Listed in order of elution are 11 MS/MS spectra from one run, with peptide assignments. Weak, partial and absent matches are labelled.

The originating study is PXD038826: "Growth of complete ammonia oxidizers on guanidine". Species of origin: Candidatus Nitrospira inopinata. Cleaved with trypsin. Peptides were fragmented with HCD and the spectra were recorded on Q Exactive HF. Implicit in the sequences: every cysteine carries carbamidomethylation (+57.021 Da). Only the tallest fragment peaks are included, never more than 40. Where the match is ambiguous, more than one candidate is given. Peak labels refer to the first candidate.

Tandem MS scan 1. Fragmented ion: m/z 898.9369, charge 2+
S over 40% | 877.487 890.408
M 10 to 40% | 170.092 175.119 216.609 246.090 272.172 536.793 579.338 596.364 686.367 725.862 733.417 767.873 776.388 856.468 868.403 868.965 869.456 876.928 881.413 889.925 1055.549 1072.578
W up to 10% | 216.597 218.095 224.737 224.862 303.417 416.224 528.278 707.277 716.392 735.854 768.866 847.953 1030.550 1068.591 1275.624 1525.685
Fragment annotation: y(1) 175.119; a(2) 218.095; b(2) 246.090; y(2) 272.172; y(9)-NH3²⁺ 528.278; y(9)²⁺ 536.793; y(5)-NH3 579.338; y(5) 596.364; b(7)-H2O 707.277; y(6)-NH3 716.392; y(13)²⁺ 725.862; y(6) 733.417; y(14)-NH3²⁺ 767.873; y(14)²⁺ 776.388; precursor-H2O²⁺ 889.925; precursor-NH3²⁺ 890.408; y(9)-NH3 1055.549; y(9) 1072.578; y(11)-NH3 1275.624; b(14) 1525.685
Candidate peptides:
  NMTGTGYPQNHPARPR 90%
Chemical formula: C75H117N27O23S; Backbone bonds with an ion: 7 of 15; Source protein: Serine protease (NITINOP_1488, A0A0S4KRT8); Residues: 490-505; Observed mass: 1795.859 Da

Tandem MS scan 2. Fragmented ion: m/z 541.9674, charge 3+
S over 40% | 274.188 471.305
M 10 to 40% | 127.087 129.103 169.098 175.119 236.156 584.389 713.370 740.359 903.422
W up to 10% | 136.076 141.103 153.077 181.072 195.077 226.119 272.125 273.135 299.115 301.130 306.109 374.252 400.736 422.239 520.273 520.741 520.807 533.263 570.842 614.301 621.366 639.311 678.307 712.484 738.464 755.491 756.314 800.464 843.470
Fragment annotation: y(1) 175.119; y(4)²⁺ 236.156; y(3) 374.252; y(4) 471.305; y(10)²⁺ 570.842; y(5) 584.389; y(11)²⁺ 621.366; y(6) 712.484
Candidate peptides:
  (carb)-NPQTGEEIKIPAKR 35%
Observed mass: 1622.880 Da

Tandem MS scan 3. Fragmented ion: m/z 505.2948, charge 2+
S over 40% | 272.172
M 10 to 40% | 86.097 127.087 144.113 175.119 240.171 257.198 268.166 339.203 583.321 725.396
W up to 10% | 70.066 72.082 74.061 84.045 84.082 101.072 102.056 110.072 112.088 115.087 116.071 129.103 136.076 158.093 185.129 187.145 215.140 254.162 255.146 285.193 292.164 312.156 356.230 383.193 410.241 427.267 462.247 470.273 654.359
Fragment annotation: imm P 70.066; imm V 72.082; imm L/I 86.097; imm R-NH3 112.088; a(1) 144.113; y(1)-NH3 158.093; y(1) 175.119; int IA 185.129; y(2)-H2O 254.162; y(2)-NH3 255.146; a(2) 257.198; b(2)-NH3 268.166; y(2) 272.172; b(2) 285.193; y(5)²⁺ 292.164; int PVD 312.156; b(3)-NH3 339.203; b(3) 356.230; int APVD 383.193; b(4)-NH3 410.241; b(4) 427.267; y(5) 583.321; y(6) 654.359; y(7) 725.396
Candidate peptides:
  K(carb)IAAPVDPR 60%
  (carb)-KIAAPVDPR 15%
Observed mass: 1008.575 Da

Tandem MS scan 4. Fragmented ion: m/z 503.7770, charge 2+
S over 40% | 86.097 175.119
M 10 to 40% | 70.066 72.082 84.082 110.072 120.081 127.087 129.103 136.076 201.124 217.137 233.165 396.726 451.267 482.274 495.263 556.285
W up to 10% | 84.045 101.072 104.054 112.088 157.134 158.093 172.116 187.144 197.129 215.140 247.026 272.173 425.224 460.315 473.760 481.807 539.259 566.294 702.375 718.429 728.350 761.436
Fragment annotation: imm Q-NH3 84.045; imm L/I 86.097; imm Q 101.072; imm R-NH3 112.088; imm Y 136.076; y(1)-NH3 158.093; a(1) 172.116; y(1) 175.119; y(3) 451.267; precursor-NH3²⁺ 495.263; b(4)-NH3 539.259; b(4) 556.285; y(4) 566.294
Candidate peptides:
  (carb)-RQIDYLR 80%
Observed mass: 1005.539 Da

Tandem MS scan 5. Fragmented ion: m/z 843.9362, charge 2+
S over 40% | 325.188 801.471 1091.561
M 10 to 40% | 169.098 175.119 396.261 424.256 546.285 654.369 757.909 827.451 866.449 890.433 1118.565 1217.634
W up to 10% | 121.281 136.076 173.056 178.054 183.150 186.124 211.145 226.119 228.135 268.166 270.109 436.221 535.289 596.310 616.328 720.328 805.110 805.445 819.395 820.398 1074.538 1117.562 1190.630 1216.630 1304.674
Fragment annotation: y(1) 175.119; y(8) 720.328; y(9) 819.395; y(9) iso1 820.398; y(10) 890.433
Candidate peptides:
  TTPAVVN(deam)IAVTGGGESGR 30%
  TTPAVVNIAVTGGGESGR via the M+1 peak 5%
Observed mass: 1685.858 Da

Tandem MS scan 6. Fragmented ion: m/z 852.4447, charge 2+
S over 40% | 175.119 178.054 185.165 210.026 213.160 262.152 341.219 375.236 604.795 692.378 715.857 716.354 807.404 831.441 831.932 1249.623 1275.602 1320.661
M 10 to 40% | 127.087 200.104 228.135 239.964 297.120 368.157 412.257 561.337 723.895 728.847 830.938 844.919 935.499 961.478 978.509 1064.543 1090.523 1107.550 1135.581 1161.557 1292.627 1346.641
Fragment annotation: y(1) 175.119; a(2) 185.165; int QA 200.104; b(2) 213.160; int VQ 228.135; y(2) 262.152; b(3) 341.219; y(3) 375.236; b(4) 412.257; y(5) 561.337; y(6) 692.378; y(7) 807.404; y(8)-NH3 961.478; y(8) 978.509; y(9)-NH3 1090.523; y(9) 1107.550; y(10)-NH3 1161.557; y(11)-NH3 1275.602; y(11) 1292.627; y(12)-NH3 1346.641
Candidate peptides:
  LVQANAEK(carb)DMSVISR 85%
Chemical formula: C70H122N22O25S; Backbone bonds with an ion: 11 of 14; Source protein: SnoaL-like domain-containing protein (NITINOP_2811, A0A0S4KTU9); Residues: 39-53; Observed mass: 1702.875 Da

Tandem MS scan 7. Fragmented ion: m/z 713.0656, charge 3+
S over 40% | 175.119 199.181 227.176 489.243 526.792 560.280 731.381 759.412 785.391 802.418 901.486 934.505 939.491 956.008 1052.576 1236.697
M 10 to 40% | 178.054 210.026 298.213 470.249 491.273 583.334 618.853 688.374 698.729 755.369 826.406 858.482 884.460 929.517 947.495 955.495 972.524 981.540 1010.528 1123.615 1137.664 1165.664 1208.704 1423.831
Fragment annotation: y(1) 175.119; a(2) 199.181; b(2) 227.176; b(3) 298.213; y(4) 489.243; b(9)²⁺ 491.273; b(10)²⁺ 526.792; y(5) 560.280; b(11)²⁺ 583.334; b(12)²⁺ 618.853; y(6) 731.381; y(7)-NH3 785.391; y(7) 802.418; y(8)-NH3 884.460; y(8) 901.486; y(18)-NH3²⁺ 947.495; y(9)-NH3 955.495; y(18)²⁺ 956.008; y(9) 972.524; b(9) 981.540; b(10) 1052.576; a(11) 1137.664; b(11) 1165.664; a(12) 1208.704; b(12) 1236.697
Candidate peptides:
  ILAVDRSPEALAVAK(carb)ANAER 90%
Chemical formula: C91H157N29O30; Backbone bonds with an ion: 11 of 19; Source protein: Release factor glutamine methyltransferase (prmC, A0A0S4KKZ5); Residues: 143-162; Observed mass: 2136.175 Da

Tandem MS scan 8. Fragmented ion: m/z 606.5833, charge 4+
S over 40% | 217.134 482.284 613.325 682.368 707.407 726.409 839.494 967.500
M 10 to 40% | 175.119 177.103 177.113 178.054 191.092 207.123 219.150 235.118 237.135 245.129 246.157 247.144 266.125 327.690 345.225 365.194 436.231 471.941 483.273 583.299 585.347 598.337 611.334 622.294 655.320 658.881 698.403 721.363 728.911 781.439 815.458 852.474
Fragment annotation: nothing assigned
Candidate peptides: unknown
Observed mass: 2422.304 Da

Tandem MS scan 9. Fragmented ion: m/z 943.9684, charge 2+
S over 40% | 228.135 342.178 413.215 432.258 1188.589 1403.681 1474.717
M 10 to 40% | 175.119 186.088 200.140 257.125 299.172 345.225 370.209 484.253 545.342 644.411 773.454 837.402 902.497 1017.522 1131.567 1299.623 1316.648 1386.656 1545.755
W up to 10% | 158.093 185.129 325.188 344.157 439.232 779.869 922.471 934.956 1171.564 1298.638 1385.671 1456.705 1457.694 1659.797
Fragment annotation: y(1)-NH3 158.093; y(1) 175.119; int NA 186.088; a(2) 200.140; b(2) 228.135; int NAA 257.125; int INA 299.172; b(3) 342.178; int NAAS 344.157; y(3) 345.225; int INAA 370.209; b(4) 413.215; y(4) 432.258; b(5) 484.253; y(5) 545.342; y(6) 644.411; y(7) 773.454; y(8) 902.497; precursor-H2O²⁺ 934.956; y(9) 1017.522; y(10) 1131.567; y(11)-NH3 1171.564; y(11) 1188.589; y(12)-H2O 1298.638; y(12)-NH3 1299.623; y(12) 1316.648; y(13)-H2O 1385.671; y(13)-NH3 1386.656; y(13) 1403.681; y(14)-H2O 1456.705; y(14)-NH3 1457.694; y(14) 1474.717; y(15) 1545.755; y(16) 1659.797
Candidate peptides:
  (carb)-AINAASQGNDEEVLSGLR 85%
Chemical formula: C76H127N25O31; Backbone bonds with an ion: 15 of 17; Source protein: Indoleamine 2,3-dioxygenase (NITINOP_1554, A0A0S4KQ16); Residues: 183-200; Observed mass: 1885.922 Da

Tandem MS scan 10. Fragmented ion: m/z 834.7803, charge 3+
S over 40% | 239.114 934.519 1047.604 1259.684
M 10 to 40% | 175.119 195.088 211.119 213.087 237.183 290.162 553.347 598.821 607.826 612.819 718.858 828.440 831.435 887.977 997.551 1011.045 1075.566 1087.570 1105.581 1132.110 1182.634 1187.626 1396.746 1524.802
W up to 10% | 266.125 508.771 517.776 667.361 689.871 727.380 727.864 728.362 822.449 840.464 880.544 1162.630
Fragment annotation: y(1) 175.119; int HG 195.088; a(2) 211.119; int PD 213.087; b(2) 239.114; int HGA 266.125; b(9)-H2O²⁺ 508.771; b(9)²⁺ 517.776; b(11)-H2O²⁺ 612.819; y(5) 667.361; y(12)-H2O²⁺ 689.871; b(13)-H2O²⁺ 718.858; b(6) 727.380; b(13)²⁺ 727.864; b(13)²⁺ iso1 728.362; b(7)-H2O 822.449; precursor-H2O³⁺ 828.440; y(15)²⁺ 831.435; b(7) 840.464; y(16)²⁺ 887.977; y(8) 934.519; y(18)²⁺ 1011.045; y(9) 1047.604; y(19)²⁺ 1075.566; b(10)-H2O 1087.570; b(10) 1105.581; y(20)²⁺ 1132.110; y(10) 1162.630; y(21)²⁺ 1182.634; y(11) 1259.684; y(12) 1396.746; y(14) 1524.802
Candidate peptides:
  HTIEFVLHGAHPDIPGIFITMR via the M+1 peak 99%
Chemical formula: C116H177N31O29S; Backbone bonds with an ion: 15 of 21; Source protein: Uncharacterized protein (NITINOP_1648, A0A0S4KS99); Residues: 125-146; Observed mass: 2501.319 Da (M+1 peak)

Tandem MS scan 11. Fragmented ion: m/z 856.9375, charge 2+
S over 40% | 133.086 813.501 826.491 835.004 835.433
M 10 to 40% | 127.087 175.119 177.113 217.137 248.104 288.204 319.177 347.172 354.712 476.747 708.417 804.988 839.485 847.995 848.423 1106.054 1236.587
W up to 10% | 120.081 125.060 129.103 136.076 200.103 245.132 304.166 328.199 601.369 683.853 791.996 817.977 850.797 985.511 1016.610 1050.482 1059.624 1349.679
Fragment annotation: imm F 120.081; imm Y 136.076; y(1) 175.119; b(2) 248.104; a(3) 319.177; b(3) 347.172; y(7)²⁺ 476.747; y(11)²⁺ 683.853; y(5) 708.417; precursor-NH3²⁺ 848.423; y(8)-NH3 1050.482; y(10)-NH3 1236.587; y(11)-NH3 1349.679
Candidate peptides:
  (carb)-FGVISVDEDYRITR 40%
Observed mass: 1711.860 Da